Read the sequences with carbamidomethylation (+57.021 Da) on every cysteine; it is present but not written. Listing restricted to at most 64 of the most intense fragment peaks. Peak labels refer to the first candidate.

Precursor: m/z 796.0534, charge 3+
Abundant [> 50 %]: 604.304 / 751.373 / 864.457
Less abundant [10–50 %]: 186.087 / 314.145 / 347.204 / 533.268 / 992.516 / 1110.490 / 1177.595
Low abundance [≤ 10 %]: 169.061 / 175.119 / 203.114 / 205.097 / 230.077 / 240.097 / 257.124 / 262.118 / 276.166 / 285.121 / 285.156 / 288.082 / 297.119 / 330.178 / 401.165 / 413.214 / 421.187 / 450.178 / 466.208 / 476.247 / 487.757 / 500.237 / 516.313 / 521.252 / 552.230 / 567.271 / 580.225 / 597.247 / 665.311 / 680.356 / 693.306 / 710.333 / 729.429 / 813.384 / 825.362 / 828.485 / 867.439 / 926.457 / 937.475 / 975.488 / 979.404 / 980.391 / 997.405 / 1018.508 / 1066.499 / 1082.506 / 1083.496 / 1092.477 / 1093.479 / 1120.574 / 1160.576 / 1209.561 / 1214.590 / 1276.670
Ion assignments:
175.119: y1
276.166: y2
347.204: y3
476.247: y4
533.268: y5
604.304: y6
751.373: y7
864.457: y8
992.516: y9
1120.574: y10
1177.595: y11
1276.670: y12
205.097: b2
466.208: b4
597.247: b5
710.333: b6
825.362: b7
997.405: b9
1110.490: b10
1209.561: b11
330.178: y3-NH3
975.488: y9-NH3
487.757: y9-H2O²⁺
1160.576: y11-NH3
580.225: b5-NH3
693.306: b6-NH3
979.404: b9-H2O
1092.477: b10-H2O
186.087: internal-GQ
257.124: internal-QQ
262.118: internal-FN
285.156: internal-VGQ
288.082: internal-DDG
314.145: internal-GQQ
401.165: internal-IDDG
413.214: internal-VGQQ
450.178: internal-GFNM
Best match: FGFNMIDDGLVGQQLFAGEATR (99%)
Precursor error: -1.7 ppm
Share of listed intensity explained: 78%
Taxon: Bdellovibrio bacteriovorus
Neutral mass: 2385.138 Da

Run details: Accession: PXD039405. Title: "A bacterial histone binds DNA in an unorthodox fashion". Recorded for this sample: organism: Bdellovibrio bacteriovorus; material: cells; extract: whole cell extract; method: Q Exactive, HCD, 120 min gradient. Proteins were digested with trypsin. The technique used to fragment the peptides was HCD.